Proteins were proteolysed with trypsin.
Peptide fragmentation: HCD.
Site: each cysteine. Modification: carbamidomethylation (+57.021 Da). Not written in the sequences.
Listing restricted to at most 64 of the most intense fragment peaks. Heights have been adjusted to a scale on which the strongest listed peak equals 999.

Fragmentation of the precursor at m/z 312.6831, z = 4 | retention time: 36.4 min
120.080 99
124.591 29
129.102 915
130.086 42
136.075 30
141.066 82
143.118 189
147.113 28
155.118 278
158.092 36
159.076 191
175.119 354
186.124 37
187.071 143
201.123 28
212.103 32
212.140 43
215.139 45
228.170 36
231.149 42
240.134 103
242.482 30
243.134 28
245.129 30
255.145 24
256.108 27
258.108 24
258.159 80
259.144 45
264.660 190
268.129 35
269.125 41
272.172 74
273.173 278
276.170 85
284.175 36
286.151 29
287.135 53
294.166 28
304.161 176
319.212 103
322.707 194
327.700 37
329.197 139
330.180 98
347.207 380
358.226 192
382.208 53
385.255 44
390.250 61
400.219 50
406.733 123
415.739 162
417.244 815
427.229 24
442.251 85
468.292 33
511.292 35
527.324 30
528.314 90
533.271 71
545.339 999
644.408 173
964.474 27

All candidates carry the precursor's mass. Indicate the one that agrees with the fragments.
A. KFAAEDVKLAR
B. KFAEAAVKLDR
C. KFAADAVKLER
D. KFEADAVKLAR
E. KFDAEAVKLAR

Choice C, KFAADAVKLER.

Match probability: 99%
Labelled peaks:
| m/z | ion |
|---|---|
| 120.080 | imm F |
| 158.092 | y1-NH3 |
| 159.076 | int AD-CO |
| 175.119 | y1 |
| 187.071 | int AD |
| 215.139 | int LE-CO |
| 228.170 | int VK |
| 243.134 | int LE |
| 258.108 | int AAD |
| 258.159 | b2-H2O |
| 259.144 | b2-NH3 |
| 264.660 | y4-NH3^2+ |
| 273.173 | y4^2+ |
| 276.170 | b2 |
| 286.151 | y2-H2O |
| 287.135 | y2-NH3 |
| 304.161 | y2 |
| 319.212 | a3 |
| 322.707 | y5^2+ |
| 329.197 | b3-H2O |
| 330.180 | b3-NH3 |
| 347.207 | b3 |
| 358.226 | y6^2+ |
| 400.219 | y3-NH3 |
| 406.733 | y7-H2O^2+ |
| 415.739 | y7^2+ |
| 417.244 | y3 |
| 442.251 | y8-H2O^2+ |
| 527.324 | y4-H2O |
| 528.314 | y4-NH3 |
| 533.271 | b5 |
| 545.339 | y4 |
| 644.408 | y5 |